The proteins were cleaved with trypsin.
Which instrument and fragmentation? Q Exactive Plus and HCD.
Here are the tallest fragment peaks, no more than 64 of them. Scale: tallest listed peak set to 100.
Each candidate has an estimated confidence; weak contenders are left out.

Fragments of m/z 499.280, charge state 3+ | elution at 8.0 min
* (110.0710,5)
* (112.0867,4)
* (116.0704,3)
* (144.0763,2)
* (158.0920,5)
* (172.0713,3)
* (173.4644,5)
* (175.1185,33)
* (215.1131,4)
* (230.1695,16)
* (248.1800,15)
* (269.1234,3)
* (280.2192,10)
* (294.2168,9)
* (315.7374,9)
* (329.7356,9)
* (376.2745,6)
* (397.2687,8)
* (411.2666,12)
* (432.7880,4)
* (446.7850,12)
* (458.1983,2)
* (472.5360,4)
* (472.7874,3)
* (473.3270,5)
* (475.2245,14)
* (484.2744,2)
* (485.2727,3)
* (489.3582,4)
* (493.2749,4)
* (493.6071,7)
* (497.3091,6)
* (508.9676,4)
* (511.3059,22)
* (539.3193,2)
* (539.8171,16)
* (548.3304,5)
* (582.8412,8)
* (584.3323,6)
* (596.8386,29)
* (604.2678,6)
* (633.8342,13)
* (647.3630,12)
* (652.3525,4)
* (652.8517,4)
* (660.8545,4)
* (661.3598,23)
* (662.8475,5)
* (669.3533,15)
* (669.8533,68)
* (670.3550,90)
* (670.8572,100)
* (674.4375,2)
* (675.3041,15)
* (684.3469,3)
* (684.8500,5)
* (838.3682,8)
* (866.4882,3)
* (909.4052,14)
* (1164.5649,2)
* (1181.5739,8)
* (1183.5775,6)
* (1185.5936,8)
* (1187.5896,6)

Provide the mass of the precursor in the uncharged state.
With 1.00728 as the proton mass, (m/z − 1.00728) × 3 = 1494.818 Da.

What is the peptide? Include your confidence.
[TMT6plex]-K[TMT6plex]AYAEGNER (confidence 0.99)

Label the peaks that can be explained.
{"175.12": "y1+ +R", "475.22": "y4+ +GNE", "604.27": "y5+ +E", "675.30": "y6+ +A", "838.37": "y7+ +Y", "909.41": "y8+ +A", "294.22": "b1++ +[TMT6plex]-K[TMT6plex]", "329.74": "b2++ +A", "411.27": "b3++ +Y", "446.79": "b4++ +A", "511.31": "b5++ +E", "539.82": "b6++ +G", "596.84": "b7++ +N", "661.36": "b8++ +E", "158.09": "y1-NH3+", "458.20": "y4-NH3+", "652.35": "b8-H2O++", "652.85": "b8-NH3++", "493.27": "precursor-H2O+++", "493.61": "precursor-NH3+++", "112.09": "imm R-NH3", "230.17": "cleaved tag"}

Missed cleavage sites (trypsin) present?
Yes: after K1 (1 in all).

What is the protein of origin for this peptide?
Vacuolar protein sorting-associated protein 35 (CTHT_0035730, G0S709, Chaetomium thermophilum), residues 589 to 597.

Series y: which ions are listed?
y1, y4, y5, y6, y7 and y8.

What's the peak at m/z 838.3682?
The ion y7+ gives the peak at m/z 838.3682; it corresponds to the last 7 residues (YAEGNER), charge 1+.